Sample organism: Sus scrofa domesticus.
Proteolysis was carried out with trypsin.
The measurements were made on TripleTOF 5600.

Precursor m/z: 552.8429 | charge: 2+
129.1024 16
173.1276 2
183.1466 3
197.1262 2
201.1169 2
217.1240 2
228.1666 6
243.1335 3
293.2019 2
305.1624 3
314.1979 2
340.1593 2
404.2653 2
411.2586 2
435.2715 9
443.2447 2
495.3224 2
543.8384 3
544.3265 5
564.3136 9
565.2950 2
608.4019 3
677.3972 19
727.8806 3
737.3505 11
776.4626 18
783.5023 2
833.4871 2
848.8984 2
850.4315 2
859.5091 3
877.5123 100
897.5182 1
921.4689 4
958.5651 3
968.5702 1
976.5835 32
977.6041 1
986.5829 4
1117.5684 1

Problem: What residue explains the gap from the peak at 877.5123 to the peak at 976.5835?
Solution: Peak-to-peak difference 99.0712; matches valine (V), residue mass 99.0684.

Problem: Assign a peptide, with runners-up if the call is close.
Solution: KVTVLELFR
Match confidence: almost certain, 99%

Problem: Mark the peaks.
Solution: 877.5123 = y7, 976.5835 = y8, 677.3972 = y5, 776.4626 = y6, 564.3136 = y4, 435.2715 = y3, 544.3265 = p-NH3++, 243.1335 = internal LE, 305.1624 = y2-NH3, 543.8384 = p-H2O++, 859.5091 = y7-H2O, 958.5651 = y8-H2O, 411.2586 = b4-NH3, 783.5023 = b7

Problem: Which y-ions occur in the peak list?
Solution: y3, y4, y5, y6, y7 and y8.

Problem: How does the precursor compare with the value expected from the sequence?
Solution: Taking 552.8424 as the calculated m/z, the error equals +0.9 ppm.

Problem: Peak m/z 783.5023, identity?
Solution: m/z 783.5023 = b7; the first 7 residues (KVTVLEL), charge 1+.